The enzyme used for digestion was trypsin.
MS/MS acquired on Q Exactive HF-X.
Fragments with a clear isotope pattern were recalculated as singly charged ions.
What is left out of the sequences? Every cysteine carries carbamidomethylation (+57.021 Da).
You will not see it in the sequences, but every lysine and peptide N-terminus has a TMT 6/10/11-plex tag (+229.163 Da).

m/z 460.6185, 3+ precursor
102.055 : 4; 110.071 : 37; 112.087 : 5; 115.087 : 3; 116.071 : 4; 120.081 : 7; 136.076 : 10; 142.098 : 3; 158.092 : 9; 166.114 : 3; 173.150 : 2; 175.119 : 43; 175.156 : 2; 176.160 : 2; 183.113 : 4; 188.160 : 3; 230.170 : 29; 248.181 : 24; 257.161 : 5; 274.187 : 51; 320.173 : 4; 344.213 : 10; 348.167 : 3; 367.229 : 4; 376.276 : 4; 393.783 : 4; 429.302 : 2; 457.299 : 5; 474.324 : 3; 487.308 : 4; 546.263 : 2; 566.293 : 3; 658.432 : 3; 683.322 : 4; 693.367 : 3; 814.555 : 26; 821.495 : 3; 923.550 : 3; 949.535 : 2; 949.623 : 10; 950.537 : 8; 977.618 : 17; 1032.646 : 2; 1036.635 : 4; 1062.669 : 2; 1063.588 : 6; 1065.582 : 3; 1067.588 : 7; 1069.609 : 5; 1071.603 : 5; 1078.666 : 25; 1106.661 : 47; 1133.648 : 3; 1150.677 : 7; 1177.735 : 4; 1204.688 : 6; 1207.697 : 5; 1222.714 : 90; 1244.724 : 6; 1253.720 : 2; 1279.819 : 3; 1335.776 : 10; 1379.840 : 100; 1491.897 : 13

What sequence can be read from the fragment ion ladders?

Precursor neutral mass is 1378.834 Da (m/z 460.6185, charge state 3+).

Beginning at water plus a proton (19.018), read the y ions from the C-terminus:
y1 175.119: +156.101 = R
y2 274.187: +99.068 = V
y4 566.293: +292.106 = a gap that could be E + Y
y5 923.550: +357.257 = K(+229.16)
y6 1036.635: +113.085 = L/I
From the last y ion to the whole peptide (MH+): 343.21 = N with the terminal +229.16

Reading from the N-terminal end, the b series starts at a proton (1.007):
b1 344.213: +343.206 = N with the terminal +229.16
b2 457.299: +113.086 = L/I
b3 814.555: +357.256 = K(+229.16)
b4 977.618: +163.063 = Y
b5 1106.661: +129.043 = E
Step from the final b ion to the whole peptide (MH+ - H2O): 255.17 = a gap that could be R + V

Matched peptide: NLKYEVR. Calculated mass: 1378.834 Da. Note that the steps do not separate L from I.

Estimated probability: 99%
Marked peaks:
1379.840,prec
274.187,y2
1106.661,b5
175.119,y1
230.170,whole tag
814.555,b3
1078.666,a5
977.618,b4
344.213,b1
949.623,a4
136.076,imm(Y)
158.092,y1-NH3
457.299,b2
257.161,y2-NH3
112.087,imm(R-NH3)
1036.635,y6
102.055,imm(E)
566.293,y4
923.550,y5
429.302,a2